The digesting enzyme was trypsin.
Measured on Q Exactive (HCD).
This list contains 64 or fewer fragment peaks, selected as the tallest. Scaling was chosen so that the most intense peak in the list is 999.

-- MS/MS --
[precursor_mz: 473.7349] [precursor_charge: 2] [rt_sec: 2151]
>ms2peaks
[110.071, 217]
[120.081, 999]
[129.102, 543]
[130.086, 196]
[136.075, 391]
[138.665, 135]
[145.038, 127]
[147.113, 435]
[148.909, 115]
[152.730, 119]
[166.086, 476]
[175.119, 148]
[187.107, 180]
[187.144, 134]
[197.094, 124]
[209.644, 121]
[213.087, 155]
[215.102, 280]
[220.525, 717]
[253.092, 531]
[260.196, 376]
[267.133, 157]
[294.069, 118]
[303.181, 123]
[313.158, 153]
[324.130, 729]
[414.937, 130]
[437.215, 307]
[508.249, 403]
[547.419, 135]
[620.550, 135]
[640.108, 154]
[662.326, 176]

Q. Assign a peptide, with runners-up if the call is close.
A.
  DHAIAATTF: 0.99

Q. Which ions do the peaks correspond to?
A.
166.086  y1+
267.133  y2+
253.092  b2+
324.130  b3+
437.215  b4+
508.249  b5+
662.326  b7-H2O+
110.071  imm H
120.081  imm F

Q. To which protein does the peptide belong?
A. Myeloid-associated differentiation marker (Myadm, O35682), residues 129 to 137.

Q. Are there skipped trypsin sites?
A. There are none.

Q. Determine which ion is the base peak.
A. The m/z 120.081 peak is imm F, meaning the immonium ion of phenylalanine.

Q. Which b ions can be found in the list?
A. b2, b3, b4 and b5.